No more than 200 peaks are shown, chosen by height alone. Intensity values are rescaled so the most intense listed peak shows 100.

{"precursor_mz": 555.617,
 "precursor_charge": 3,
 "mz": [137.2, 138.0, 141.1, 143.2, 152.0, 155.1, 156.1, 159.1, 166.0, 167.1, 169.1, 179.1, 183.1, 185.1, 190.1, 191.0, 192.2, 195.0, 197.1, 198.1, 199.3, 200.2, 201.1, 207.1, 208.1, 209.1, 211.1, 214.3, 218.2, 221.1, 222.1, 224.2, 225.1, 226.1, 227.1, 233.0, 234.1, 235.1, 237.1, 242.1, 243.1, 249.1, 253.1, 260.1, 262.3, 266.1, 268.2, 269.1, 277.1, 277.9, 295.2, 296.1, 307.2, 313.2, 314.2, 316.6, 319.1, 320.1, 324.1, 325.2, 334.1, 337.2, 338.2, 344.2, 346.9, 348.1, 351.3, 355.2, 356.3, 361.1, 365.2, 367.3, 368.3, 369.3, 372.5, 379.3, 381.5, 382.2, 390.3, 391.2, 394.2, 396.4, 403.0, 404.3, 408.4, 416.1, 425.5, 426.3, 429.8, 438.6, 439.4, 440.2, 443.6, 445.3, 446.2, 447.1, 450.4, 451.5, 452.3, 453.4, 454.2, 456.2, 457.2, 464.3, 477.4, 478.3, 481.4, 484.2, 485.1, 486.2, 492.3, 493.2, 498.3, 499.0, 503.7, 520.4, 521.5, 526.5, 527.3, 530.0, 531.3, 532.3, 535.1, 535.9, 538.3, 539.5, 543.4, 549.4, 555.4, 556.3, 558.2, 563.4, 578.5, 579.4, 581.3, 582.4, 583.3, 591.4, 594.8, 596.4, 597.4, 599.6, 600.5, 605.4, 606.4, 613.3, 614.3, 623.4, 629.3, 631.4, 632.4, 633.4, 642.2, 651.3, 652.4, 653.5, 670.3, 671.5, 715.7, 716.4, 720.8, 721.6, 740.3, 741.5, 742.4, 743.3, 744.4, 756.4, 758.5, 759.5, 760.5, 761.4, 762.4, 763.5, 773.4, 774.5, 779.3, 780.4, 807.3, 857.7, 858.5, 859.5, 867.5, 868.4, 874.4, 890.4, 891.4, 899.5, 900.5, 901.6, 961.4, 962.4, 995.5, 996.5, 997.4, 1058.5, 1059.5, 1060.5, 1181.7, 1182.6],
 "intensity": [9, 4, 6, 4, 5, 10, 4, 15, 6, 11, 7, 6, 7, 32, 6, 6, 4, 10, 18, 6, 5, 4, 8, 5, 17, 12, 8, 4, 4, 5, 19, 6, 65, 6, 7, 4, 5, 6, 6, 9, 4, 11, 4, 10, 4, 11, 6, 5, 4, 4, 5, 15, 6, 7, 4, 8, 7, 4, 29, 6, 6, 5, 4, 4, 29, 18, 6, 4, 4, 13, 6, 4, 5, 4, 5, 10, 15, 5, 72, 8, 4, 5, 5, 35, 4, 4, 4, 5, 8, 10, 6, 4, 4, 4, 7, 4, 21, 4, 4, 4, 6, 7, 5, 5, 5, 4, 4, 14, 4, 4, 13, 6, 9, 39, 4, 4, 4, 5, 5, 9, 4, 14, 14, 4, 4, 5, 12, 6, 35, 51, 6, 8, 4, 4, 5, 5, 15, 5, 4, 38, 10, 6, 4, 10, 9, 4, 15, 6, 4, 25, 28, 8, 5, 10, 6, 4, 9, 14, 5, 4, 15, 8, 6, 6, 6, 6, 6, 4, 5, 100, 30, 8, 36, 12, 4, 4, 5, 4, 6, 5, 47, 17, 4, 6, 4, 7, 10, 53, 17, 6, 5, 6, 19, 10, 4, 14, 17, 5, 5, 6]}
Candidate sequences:
#1 SHVC(cam)WHVYGLLQR(+10)	99%
Modifications: carbamidomethylation on C4 and a heavy SILAC label on R13
Monoisotopic mass: 1663.8281 Da
Share of listed intensity explained: 28%
Cleavages seen: 10 of 12
Ion assignments: W immonium at 159.1; y1+ at 185.1; a2+ at 197.1; b2+ at 225.1; a3+ or y2-NH3+ at 296.1; y2+ at 313.2; b3+ at 324.1; b6++ at 404.3; y3+ at 426.3; b4+ at 484.2; b4+ 13C at 485.1; y8++ at 498.3; y5+ at 596.4; y5+ 13C at 597.4; b5+ at 670.3; y10++ at 671.5; y11++ at 720.8; y6+ at 759.5; y6+ 13C at 760.5; b6+ at 807.3; y7+ at 858.5; y7+ 13C at 859.5; y8+ at 995.5; y8+ 13C at 996.5; y9+ at 1181.7

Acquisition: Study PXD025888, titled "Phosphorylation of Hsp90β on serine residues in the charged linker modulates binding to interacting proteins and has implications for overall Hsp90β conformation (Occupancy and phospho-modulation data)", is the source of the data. The biological source of the sample is Homo sapiens. The mass spectrometer was Orbitrap Fusion. Fragment masses are of low resolution, good to about 0.5 m/z.